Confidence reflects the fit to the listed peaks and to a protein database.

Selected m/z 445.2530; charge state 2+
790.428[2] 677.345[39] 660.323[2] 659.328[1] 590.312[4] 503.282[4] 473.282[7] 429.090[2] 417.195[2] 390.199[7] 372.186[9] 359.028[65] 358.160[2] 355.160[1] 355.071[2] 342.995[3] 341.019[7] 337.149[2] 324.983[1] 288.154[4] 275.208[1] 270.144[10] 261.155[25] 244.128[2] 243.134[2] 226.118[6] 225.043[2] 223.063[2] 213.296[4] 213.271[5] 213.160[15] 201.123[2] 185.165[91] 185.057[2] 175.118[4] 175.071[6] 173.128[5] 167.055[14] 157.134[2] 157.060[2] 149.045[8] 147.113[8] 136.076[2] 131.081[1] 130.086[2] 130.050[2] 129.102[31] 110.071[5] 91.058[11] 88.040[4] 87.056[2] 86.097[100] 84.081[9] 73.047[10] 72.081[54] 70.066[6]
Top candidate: VISSIENK
Probability correct: 0.99
Molecular formula: C38H68N10O14
Precursor error: -0.2 ppm
Intensity explained: 70%
Source protein: 14-3-3 domain-containing protein (DPMN_187485, A0A9D4I938)
Taxon: Dreissena polymorpha
Precursor neutral mass: 888.491 Da
Stretches of unproven order: none
Ions assigned: imm L/I at 86.097, a2 at 185.165, imm V at 72.081, y6 at 677.345, y1-H2O at 129.102, y2 at 261.155, b2 at 213.160, int(ISS-H2O) at 270.144, imm K-NH3 at 84.081, y3-H2O at 372.186, y1 at 147.113, y3 at 390.199, int(SS) at 175.071, int(IS-CO) at 173.128, int(ISS) at 288.154, y5 at 590.312, y4 at 503.282, int(SSIE) at 417.195, y1-NH3 at 130.086, int(IE) at 243.134, y6-NH3 at 660.323, int(IS) at 201.123, int(SS-H2O) at 157.060, y7 at 790.428, y2-NH3 at 244.128, imm N at 87.056, y6-H2O at 659.328

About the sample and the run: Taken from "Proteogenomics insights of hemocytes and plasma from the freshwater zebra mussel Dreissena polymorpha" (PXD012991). Taxonomy: Dreissena polymorpha. The digestion used trypsin. The instrument in this experiment was Q Exactive.